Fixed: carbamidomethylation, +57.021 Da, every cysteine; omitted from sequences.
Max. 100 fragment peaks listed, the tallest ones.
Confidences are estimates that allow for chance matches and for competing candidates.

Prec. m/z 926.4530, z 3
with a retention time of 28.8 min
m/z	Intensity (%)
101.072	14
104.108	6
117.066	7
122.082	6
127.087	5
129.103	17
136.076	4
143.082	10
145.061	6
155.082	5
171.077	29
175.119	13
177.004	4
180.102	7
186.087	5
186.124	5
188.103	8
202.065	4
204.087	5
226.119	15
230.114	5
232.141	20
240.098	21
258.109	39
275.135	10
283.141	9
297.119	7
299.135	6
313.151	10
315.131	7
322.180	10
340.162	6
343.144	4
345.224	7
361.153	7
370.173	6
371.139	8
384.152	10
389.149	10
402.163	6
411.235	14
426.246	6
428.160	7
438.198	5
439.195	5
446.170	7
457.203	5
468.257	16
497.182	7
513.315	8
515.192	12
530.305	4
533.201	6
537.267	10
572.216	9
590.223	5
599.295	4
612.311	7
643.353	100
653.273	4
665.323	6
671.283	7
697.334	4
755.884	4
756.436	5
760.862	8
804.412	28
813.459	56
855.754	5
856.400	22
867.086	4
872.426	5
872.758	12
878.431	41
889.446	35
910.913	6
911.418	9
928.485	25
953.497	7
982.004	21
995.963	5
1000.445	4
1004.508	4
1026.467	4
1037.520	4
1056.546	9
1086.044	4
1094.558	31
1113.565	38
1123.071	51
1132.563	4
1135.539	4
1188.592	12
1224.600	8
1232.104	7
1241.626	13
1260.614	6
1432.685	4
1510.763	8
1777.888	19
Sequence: GSP(ox)GSMGPQGKP(ox)GPP(ox)GVQGQDGLP(ox)GQIGR, medium, 75%
Precursor neutral mass: 2776.337 Da
Peak identities: 643.353 [y6], 813.459 [y8], 1123.071 [y23++], 878.431 [y27+++], 258.109 [b3], 1113.565 [y11], 889.446 [y18++], 1094.558 [y22++], 171.077 [int(P(ox)G)], 804.412 [y16++], 928.485 [y9], 240.098 [b3-H2O], 982.004 [y20++], 232.141 [y2], 1777.888 [y18], 226.119 [int(PQ)], 411.235 [int(PQGK)], 101.072 [Imm-Q], 1241.626 [y12], 175.119 [y1], 515.192 [b6-H2O], 1188.592 [y24++], 384.152 [b5-H2O], 322.180 [y6++], 143.082 [int(P(ox)G-CO)], 537.267 [int(P(ox)GPP(ox)GV)], 389.149 [int(P(ox)GSM)], 572.216 [b7-H2O], 283.141 [int(GPQ)], 1056.546 [y10], 1510.763 [y15], 1224.600 [y12-NH3], 345.224 [y3], 117.066 [a2], 446.170 [int(P(ox)GSMG)], 953.497 [y19++], 297.119 [b4-H2O], 612.311 [y12-H2O++], 1232.104 [y25++], 315.131 [b4], 145.061 [b2], 402.163 [b5], 533.201 [b6], 340.162 [int(GPQG)], 1260.614 [y26++], 299.135 [int(P(ox)GQ)], 155.082 [int(GP)], 438.198 [int(P(ox)GPP(ox)G)], 186.124 [int(GK)], 230.114 [a3], 590.223 [b7], 756.436 [y7], 186.087 [int(QG)], 127.087 [int(GP-CO)], 530.305 [y5], 1000.445 [b11], 1086.044 [y22-NH3++], 755.884 [y15++], 1037.520 [y21-NH3++]

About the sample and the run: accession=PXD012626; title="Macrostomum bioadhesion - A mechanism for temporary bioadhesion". The analysed material came from Macrostomum lignano. Recorded for this sample: strain: DV1. Digestion protease: trypsin. The peptide ions were fragmented by HCD; the mass spectrometer was Q Exactive.